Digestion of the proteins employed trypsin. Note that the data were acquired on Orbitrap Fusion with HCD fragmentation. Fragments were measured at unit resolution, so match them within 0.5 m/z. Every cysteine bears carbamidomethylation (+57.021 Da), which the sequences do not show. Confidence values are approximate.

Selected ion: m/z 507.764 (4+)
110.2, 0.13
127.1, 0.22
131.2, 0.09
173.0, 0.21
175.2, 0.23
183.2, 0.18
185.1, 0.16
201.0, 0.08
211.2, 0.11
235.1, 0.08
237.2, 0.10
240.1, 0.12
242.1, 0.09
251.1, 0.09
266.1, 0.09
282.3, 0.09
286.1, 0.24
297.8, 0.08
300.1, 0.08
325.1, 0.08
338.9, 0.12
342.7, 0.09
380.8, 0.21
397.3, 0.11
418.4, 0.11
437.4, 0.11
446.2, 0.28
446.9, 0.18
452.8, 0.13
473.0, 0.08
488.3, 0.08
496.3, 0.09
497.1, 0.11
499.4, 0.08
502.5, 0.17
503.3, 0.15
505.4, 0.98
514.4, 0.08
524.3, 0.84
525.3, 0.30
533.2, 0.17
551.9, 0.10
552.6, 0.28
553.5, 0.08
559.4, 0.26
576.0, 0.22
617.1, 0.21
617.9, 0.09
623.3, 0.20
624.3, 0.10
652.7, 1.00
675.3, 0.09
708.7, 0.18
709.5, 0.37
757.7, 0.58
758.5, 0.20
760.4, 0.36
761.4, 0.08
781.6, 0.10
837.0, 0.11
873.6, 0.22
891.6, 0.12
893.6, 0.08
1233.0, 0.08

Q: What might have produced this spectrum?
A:
#1 GDLAGTPLADLMLHVPHDR, 0.99

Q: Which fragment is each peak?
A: 110.2 Imm-H, 173.0 b2, 175.2 y1, 286.1 b3, 380.8 y6^2, 437.4 y7^2, 473.0 y12^3, 505.4 y13^3, 524.3 y4, 525.3 y4 M+1, 559.4 y9^2, 617.1 y10^2, 623.3 y5, 624.3 y5 M+1, 652.7 y11^2, 757.7 y13^2, 760.4 y6, 761.4 y6 M+1, 893.6 b10-H2O

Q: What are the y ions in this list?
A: y1, y4, y5, y6, y7, y9, y10, y11, y12 and y13.